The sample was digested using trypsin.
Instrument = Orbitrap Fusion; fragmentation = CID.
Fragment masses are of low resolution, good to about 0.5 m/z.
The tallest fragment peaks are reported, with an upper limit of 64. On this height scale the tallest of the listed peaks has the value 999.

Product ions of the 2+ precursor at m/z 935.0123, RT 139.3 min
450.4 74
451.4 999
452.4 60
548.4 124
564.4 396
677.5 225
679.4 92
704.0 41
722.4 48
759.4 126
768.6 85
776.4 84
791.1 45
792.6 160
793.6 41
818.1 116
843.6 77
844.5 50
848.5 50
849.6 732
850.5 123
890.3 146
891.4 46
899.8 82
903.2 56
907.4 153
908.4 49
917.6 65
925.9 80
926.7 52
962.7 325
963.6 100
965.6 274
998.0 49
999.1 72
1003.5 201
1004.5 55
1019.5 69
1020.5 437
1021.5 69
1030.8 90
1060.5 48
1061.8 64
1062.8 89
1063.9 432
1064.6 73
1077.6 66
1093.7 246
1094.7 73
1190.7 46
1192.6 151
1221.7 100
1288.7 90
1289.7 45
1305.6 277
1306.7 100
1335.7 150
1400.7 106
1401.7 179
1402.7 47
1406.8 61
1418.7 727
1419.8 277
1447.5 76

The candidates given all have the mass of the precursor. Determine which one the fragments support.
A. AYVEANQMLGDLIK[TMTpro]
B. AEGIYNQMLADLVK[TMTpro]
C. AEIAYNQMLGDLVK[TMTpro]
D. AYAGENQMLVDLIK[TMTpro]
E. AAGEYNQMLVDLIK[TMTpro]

The peptide is AYVEANQMLGDLIK[TMTpro] (A).

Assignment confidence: 0.99
Labelled peaks:
451.4,y1
452.4,y1+i
564.4,y2
677.5,y3
704.0,y10²⁺
759.4,b7-NH3
768.6,y11²⁺
776.4,b7
792.6,y4
793.6,y4+i
818.1,y12²⁺
849.6,y5
850.5,y5+i
890.3,b8-NH3
891.4,b8-NH3+i
899.8,y13²⁺
907.4,b8
908.4,b8+i
925.9,p-H2O²⁺
962.7,y6
963.6,y6+i
1003.5,b9-NH3
1004.5,b9-NH3+i
1020.5,b9
1021.5,b9+i
1060.5,b10-NH3
1077.6,b10
1093.7,y7
1094.7,y7+i
1192.6,b11
1221.7,y8
1288.7,b12-NH3
1289.7,b12-NH3+i
1305.6,b12
1306.7,b12+i
1335.7,y9
1400.7,b13-H2O
1401.7,b13-NH3
1402.7,b13-NH3+i
1406.8,y10
1418.7,b13
1419.8,b13+i